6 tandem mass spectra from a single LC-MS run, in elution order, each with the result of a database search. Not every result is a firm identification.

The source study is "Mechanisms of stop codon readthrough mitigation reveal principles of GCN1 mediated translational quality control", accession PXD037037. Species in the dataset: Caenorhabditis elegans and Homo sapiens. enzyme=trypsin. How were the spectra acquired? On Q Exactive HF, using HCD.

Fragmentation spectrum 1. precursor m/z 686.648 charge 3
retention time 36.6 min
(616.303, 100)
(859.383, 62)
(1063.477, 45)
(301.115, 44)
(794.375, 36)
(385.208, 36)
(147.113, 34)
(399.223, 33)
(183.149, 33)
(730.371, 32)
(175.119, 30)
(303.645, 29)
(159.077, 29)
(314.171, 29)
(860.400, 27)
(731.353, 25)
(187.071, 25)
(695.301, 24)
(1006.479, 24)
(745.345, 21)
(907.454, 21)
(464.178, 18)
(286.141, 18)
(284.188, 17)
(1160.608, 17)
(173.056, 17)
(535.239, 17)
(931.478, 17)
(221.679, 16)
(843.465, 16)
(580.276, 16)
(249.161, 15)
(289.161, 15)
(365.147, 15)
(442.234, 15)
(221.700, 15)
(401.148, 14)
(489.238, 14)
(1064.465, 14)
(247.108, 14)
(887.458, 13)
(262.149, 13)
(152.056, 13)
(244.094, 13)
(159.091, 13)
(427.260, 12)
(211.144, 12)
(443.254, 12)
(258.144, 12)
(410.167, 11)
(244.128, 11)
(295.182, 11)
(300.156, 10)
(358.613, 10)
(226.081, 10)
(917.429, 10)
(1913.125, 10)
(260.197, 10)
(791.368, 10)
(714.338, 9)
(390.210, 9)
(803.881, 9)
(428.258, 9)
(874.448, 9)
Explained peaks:
a2 159.077
imm W 159.091
y1 175.119
b2 187.071
y2 289.161
y4 489.238
b9(2+) 535.239
y7 917.429
Plausible peptides:
* DAAEHRELM[Oxidation]AWNQAENR with an M+1 precursor 0.90
Mods: oxidation on M9
Formula: C84H129N29O30S
Matched intensity: 12%
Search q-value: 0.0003
Organism: Homo sapiens
Order not fixed by the main ion series: D1-A2, A3-M9, W11-Q13, A14-E15

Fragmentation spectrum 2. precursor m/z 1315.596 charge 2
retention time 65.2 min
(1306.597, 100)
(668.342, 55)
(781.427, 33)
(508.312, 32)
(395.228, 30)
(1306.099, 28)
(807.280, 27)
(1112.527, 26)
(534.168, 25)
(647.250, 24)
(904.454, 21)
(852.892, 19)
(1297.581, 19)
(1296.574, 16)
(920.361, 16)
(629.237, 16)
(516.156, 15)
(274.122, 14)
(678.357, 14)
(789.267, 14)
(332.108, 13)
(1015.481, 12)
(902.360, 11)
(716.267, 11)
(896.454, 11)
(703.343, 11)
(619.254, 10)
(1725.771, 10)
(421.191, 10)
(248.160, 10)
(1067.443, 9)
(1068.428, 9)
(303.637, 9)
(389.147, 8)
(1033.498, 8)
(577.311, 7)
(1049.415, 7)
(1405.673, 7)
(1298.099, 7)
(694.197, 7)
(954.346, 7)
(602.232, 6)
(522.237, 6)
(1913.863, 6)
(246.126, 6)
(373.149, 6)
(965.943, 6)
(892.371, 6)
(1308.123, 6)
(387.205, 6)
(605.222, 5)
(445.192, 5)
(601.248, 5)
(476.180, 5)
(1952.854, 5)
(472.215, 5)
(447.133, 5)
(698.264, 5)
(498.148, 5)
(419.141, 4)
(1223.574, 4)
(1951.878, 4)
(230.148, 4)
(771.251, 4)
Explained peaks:
int. WGE 373.149
a3 387.205
b4 472.215
y5 577.311
y6 678.357
y12(2+) 703.343
y15(2+) 852.892
y8 904.454
y17(2+) 965.943
y18(2+) 1015.481
y9 1033.498
parent-18(2+) 1306.597
y12 1405.673
y17-17 1913.863
b17 1952.854
Plausible peptides:
* Q[Deamidated]VWGEVPEPSDRSEEPETPAAYR 0.70
* QVWGEVPEPSDRSEEPETPAAYR with an M+1 precursor 0.15
Organism: Homo sapiens

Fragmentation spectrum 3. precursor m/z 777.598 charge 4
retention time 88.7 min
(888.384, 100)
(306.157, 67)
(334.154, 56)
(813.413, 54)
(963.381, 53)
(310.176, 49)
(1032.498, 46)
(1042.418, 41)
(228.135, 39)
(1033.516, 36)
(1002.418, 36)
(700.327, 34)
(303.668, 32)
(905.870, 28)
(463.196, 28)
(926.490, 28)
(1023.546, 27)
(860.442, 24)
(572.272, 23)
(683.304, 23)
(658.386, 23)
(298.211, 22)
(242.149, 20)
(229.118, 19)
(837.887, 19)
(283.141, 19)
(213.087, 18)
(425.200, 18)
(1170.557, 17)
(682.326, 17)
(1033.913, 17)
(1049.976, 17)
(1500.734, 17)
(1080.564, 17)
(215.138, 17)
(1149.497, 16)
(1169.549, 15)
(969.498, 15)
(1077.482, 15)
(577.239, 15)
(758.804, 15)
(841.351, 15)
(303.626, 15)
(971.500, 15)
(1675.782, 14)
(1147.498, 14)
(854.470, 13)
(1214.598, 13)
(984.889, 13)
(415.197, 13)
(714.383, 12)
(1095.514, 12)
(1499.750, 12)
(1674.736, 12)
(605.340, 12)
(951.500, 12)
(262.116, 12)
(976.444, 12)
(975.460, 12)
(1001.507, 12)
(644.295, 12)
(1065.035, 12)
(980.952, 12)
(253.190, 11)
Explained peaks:
y2 310.176
y3 425.200
y4 572.272
y5-18 682.326
y5-17 683.304
y5 700.327
int. PLLQFD 714.383
b14-18(2+) 758.804
y6 813.413
b15(2+) 841.351
b16(2+) 905.870
y7 926.490
b17(2+) 963.381
y8 1023.546
b19-17(2+) 1033.913
b19(2+) 1042.418
y9 1080.564
b21(2+) 1147.498
Plausible peptides:
* DGLSDERGRDDC[Carbamidomethyl]GTFEDTGPLLQFDYK with an M+1 precursor 0.90
Mods: carbamidomethylation on C12
Formula: C131H196N36O50S
Matched intensity: 33%
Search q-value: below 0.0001
Organism: Homo sapiens
Order not fixed by the main ion series: D1-F15, Y26-K27

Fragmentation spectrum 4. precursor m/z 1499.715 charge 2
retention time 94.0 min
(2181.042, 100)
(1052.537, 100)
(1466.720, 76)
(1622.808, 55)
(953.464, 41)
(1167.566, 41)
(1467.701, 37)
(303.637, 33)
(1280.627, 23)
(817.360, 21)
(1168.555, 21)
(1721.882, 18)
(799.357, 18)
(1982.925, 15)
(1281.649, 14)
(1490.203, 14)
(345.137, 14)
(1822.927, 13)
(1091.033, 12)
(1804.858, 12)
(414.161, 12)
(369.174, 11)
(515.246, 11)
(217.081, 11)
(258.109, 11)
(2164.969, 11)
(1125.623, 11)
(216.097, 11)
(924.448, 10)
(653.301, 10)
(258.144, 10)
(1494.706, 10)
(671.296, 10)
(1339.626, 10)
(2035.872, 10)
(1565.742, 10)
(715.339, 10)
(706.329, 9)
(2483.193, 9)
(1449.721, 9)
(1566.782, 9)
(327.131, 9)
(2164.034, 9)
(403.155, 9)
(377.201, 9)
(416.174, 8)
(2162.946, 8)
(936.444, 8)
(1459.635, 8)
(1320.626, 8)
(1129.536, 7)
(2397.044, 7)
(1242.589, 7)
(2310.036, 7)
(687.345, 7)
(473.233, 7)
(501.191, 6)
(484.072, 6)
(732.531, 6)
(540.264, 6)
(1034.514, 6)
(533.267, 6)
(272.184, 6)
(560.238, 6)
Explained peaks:
int. QS 216.097
int. SE 217.081
int. EQ 258.109
b3 258.144
int. SEQ-18 327.131
int. SEQ 345.137
b4-18 369.174
y3 377.201
int. ASEQ 416.174
b5 515.246
y5 653.301
b7-18 671.296
b8-18 799.357
b8 817.360
y8-17 936.444
y8 953.464
y9-18 1034.514
y9 1052.537
y19(2+) 1091.033
y10 1167.566
y11 1280.627
y12-17 1449.721
y12 1466.720
parent-18(2+) 1490.203
y14 1622.808
y15 1721.882
y16 1822.927
y17 1982.925
y19-17 2164.034
y19 2181.042
y22 2483.193
Plausible peptides:
* VASEQSSQPTC[Carbamidomethyl]TVGVWIDVGSRFETEK with an M+1 precursor 0.99
Mods: carbamidomethylation on C11
Formula: C128H201N35O46S
Matched intensity: 67%
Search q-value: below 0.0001
Organism: Homo sapiens
Order not fixed by the main ion series: V1-S3, E4-Q5, S6-Q8, P9-T10, G14-V15, G20-R22, F23-E24, T25-K27

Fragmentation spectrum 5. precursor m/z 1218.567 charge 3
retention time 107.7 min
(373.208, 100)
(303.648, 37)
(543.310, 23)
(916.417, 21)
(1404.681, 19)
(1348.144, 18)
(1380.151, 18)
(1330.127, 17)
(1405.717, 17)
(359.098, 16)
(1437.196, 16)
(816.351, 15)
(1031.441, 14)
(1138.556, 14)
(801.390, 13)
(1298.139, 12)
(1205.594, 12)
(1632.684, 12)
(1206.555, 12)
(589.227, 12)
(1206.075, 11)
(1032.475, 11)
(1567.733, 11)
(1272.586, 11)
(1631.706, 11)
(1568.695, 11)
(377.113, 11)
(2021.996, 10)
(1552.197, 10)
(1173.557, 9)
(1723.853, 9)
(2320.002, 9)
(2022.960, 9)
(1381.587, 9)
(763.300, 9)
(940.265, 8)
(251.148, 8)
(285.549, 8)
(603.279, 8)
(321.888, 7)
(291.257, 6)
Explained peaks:
b3-18 359.098
y3 373.208
b3 377.113
y5 543.310
b7-18 763.300
y7 801.390
y14(2+) 816.351
y8 916.417
y9 1031.441
y21(2+) 1205.594
y11 1272.586
y24-64(2+) 1348.144
y24(2+) 1380.151
y14 1631.706
b18 2021.996
Plausible peptides:
* C[Carbamidomethyl]SEGSFLLTTFPRPVTVEPM[Oxidation]DQLDDEEGLPEK with an M+1 precursor 0.30

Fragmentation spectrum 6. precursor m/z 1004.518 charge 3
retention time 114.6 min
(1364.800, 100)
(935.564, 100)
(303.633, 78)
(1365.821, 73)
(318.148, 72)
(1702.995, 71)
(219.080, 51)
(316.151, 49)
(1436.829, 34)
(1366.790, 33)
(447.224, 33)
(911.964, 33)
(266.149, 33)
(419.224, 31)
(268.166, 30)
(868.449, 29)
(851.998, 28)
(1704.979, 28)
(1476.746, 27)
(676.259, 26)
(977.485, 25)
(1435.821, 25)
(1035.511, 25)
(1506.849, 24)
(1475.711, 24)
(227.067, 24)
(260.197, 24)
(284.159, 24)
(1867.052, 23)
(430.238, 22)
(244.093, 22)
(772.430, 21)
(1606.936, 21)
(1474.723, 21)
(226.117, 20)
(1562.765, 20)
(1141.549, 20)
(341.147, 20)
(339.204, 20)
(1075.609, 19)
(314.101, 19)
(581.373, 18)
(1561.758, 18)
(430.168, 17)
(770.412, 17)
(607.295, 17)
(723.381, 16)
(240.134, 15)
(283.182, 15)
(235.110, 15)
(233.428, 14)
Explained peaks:
b2 219.080
int. AAP 240.134
int. PSV-18 266.149
int. PVA 268.166
int. PSV 284.159
b3 318.148
int. PVAA 339.204
int. PSVY 447.224
y5 581.373
b6 676.259
y9 935.564
y20(2+) 1075.609
y13 1436.829
y15 1606.936
y17 1867.052
Plausible peptides:
* M[Oxidation]AVDQDWPSVYPVAAPFK[Carboxymethyl]PSAVPLPVR 0.35